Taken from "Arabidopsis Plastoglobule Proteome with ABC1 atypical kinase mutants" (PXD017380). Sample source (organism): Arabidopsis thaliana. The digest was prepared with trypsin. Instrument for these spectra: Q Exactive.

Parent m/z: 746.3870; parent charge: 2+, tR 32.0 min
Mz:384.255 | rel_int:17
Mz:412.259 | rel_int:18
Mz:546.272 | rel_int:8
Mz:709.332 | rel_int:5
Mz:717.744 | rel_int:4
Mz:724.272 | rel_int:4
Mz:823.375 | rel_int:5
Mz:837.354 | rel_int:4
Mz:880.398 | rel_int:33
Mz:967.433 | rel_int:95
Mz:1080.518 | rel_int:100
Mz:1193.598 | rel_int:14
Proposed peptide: IANILSGNYC(pam)QPK
Match confidence: moderate
Fragment matches:
y9+	1080.518
y8+	967.433
y7+	880.398
b4+	412.259
y10+	1193.598
y4+	546.272
y6+	823.375
y5+	709.332